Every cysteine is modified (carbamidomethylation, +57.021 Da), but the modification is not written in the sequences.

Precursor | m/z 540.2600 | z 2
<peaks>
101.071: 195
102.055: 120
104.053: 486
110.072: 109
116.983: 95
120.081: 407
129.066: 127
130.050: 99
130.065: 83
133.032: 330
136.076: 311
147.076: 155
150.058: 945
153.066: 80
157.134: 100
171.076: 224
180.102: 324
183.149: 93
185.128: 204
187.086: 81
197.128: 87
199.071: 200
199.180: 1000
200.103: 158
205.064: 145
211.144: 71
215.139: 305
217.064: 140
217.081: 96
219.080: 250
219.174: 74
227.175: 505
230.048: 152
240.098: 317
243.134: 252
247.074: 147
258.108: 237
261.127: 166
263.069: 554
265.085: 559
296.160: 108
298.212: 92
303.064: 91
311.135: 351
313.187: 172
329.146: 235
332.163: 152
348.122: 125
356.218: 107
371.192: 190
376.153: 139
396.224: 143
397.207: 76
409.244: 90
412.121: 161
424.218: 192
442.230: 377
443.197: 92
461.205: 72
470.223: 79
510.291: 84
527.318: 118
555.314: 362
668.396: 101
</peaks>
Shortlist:
* ILEQALM(+15.99)DM | confident, 99%
Mods: oxidation on M7
Chemical formula: C45H78N10O16S2
Calculated mass: 1078.5039 Da
Error: +1.5 ppm
Source protein: Membrane-associated 30 kD protein-like (Synpcc7942_0794, Q31Q43)
Protein positions: 28-36
Neutral mass: 1078.505 Da
Termini: one end was not made by the enzyme
Fragment ions: 101.071 (imm. Q); 102.055 (imm. E); 104.053 (imm. M); 150.058 (y1); 199.180 (a2); 227.175 (b2); 247.074 (y2-H2O); 265.085 (y2); 311.135 (internal EQA-H2O); 313.187 (internal QAL); 329.146 (internal EQA); 332.163 (internal ALM(+15.99)); 348.122 (y3-CH4SO); 356.218 (b3); 371.192 (internal LEQ); 376.153 (internal LM(+15.99)D); 412.121 (y3); 442.230 (internal LEQA); 461.205 (y4-CH4SO); 527.318 (a5); 555.314 (b5); 668.396 (b6)

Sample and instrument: Sample species: Synechococcus elongatus PCC 7942 = FACHB-805. Experimental condition: strain: PCC 7942; material: isolated thylakoid membranes; genotype: wild type; medium: BG11; treatment: growth light (40 µmol photons m-2 s-1); time: 14 days. For digestion, trypsin was used. Spectrometer: Q Exactive.